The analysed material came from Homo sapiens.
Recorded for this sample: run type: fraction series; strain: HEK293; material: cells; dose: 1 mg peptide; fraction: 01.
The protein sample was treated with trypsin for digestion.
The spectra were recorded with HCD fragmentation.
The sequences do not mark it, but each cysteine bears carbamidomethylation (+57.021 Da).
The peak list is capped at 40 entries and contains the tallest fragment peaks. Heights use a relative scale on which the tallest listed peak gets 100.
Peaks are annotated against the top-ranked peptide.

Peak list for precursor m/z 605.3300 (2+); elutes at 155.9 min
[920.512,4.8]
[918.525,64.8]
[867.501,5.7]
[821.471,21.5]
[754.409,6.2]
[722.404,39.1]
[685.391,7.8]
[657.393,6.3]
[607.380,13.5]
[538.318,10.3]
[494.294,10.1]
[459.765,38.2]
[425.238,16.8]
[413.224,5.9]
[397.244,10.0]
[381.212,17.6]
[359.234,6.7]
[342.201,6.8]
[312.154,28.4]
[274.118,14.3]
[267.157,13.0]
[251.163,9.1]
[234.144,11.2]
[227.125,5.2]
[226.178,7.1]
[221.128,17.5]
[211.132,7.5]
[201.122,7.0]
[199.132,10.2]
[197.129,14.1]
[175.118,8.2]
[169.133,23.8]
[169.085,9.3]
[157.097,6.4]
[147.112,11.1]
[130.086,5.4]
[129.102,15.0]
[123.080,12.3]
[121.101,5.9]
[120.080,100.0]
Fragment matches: 147.11 y1 | 234.14 y2 | 381.21 y3 | 494.29 y4 | 607.38 y5 | 722.40 y6 | 821.47 y7 | 918.53 y8 | 459.77 y8(2+) | 129.10 y1-18 | 130.09 y1-17 | 274.12 b2-18 | 169.13 internal PV-28 | 197.13 internal PV | 312.15 internal PVD | 342.20 internal DIL | 425.24 internal PVDI | 538.32 internal PVDIL | 685.39 internal PVDILF | 120.08 Imm-F
Candidates, best first:
* (carb)-TFPVDILFSK - 0.90
Formula: C58H88N12O16
Monoisotopic mass: 1208.6441 Da
Precursor mass error: +1.1 ppm
Protein match: Pre-mRNA-splicing factor ATP-dependent RNA helicase PRP16 (DHX38, Q92620)
Position in protein: 708-717
Precursor neutral mass: 1208.645 Da
Residues the ladder does not order: T1-F2